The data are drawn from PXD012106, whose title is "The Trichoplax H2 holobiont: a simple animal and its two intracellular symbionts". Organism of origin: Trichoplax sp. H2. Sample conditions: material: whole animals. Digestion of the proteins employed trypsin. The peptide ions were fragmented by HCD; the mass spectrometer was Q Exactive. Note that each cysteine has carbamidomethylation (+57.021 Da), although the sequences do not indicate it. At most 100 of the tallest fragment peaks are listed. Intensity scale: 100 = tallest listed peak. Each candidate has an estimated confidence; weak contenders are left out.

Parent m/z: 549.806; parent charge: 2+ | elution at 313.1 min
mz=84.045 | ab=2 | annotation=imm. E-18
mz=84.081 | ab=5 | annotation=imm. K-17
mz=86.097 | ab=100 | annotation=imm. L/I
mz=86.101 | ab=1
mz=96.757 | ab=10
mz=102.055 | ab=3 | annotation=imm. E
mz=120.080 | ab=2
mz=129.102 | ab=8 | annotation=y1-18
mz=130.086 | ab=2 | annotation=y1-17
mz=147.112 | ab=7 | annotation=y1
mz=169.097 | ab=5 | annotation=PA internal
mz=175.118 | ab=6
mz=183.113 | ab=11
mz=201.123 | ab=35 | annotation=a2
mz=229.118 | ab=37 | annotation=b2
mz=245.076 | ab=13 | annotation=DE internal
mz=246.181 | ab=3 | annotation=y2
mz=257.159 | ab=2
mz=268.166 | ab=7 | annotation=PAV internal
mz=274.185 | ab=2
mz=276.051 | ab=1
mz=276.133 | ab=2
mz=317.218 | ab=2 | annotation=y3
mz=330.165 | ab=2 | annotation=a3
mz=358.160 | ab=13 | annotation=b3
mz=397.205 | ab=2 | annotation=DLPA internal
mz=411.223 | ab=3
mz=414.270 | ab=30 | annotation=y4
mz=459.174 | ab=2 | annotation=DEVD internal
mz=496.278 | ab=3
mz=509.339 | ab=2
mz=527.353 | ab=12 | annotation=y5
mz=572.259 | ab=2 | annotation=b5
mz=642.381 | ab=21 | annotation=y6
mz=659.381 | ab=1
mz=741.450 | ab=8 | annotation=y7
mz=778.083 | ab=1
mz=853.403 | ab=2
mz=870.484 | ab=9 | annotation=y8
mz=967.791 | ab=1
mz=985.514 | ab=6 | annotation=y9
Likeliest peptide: IDEVDLPAVK (0.99)
Mods: none
Molecular formula: C49H83N11O17
Theoretical neutral mass: 1097.5968 Da
Protein match: Prostaglandin reductase 1 (TRIADDRAFT_28673, B3S436)
Position in protein: 23-32
Order taken from the database: none